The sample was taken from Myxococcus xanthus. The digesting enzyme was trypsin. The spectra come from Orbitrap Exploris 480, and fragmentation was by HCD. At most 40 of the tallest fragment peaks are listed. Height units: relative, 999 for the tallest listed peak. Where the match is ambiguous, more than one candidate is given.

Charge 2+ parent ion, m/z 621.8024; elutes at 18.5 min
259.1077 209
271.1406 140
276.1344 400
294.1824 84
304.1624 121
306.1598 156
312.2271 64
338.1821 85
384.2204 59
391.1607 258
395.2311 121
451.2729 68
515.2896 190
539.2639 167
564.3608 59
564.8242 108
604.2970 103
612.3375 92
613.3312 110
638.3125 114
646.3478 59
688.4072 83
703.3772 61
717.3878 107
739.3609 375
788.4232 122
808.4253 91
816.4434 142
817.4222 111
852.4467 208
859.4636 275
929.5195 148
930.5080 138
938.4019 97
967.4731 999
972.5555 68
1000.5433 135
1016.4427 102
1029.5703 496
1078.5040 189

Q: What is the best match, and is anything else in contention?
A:
* FQDITNETFK [99%]

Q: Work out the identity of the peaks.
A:
ion	m/z
y2	294.1824
y3	395.2311
y5	638.3125
y6	739.3609
y7	852.4467
y8	967.4731
b2	276.1344
b3	391.1607
y9-H2O²⁺	539.2639
b2-NH3	259.1077

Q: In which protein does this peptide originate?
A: Alkyl hydroperoxide reductase C (HNV28_27645, A0A7Y4IMZ5), residues 25 to 34.

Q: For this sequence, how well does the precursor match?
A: Since the calculated m/z is 621.8037, the error works out to -2.1 ppm.